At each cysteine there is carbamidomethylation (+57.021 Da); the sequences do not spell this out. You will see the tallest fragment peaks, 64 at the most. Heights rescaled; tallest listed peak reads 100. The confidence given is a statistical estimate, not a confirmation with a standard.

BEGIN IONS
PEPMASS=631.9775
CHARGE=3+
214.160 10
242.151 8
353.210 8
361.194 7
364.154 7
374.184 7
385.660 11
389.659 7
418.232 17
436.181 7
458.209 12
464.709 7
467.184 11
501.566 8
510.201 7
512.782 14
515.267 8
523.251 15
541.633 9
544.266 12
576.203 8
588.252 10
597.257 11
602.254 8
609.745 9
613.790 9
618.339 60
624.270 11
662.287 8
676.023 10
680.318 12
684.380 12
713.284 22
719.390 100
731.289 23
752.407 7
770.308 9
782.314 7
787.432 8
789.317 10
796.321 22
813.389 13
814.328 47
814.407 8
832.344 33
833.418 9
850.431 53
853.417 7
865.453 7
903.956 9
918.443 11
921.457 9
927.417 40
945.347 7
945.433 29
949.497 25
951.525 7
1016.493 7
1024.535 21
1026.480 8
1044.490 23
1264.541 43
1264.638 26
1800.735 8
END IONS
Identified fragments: y_4 418.232, y_6 +TV 618.339, y_7 +T 719.390, y_8 +M 850.431, y_9 +V 949.497, b_4 467.184, b_6 +YT 731.289, b_7 +T 832.344, b_8 +L 945.433, b_9 +V 1044.490, y_8-17 833.418, b_6-18 713.284, b_7-18 814.328, b_8-18 927.417, b_9-18 1026.480, b_12-18^2 680.318, a_9 1016.493
Top hit: EAEHYTTLVMTTVSSPK (confidence 99%)
Calculated mass: 1892.9190 Da; Share of listed intensity explained: 51%; Bonds covered: 8 of 16; Order taken from the database: E1-H4, Y5-T6, T12-V13, S14-K17

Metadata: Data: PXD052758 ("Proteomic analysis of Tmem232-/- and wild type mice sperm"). Organism(s): Mus musculus. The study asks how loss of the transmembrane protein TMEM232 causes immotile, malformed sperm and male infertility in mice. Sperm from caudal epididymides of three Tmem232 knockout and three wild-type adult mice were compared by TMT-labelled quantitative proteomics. Sample details: material: sperm from caudal epididymis; time: 8 weeks old; multiplexed genotypes: Tmem232 knockout and wild type. Proteins were cut into peptides with trypsin. Data acquired on timsTOF Pro. Processing: isotope clusters collapsed and converted to charge 1; other peaks left as measured.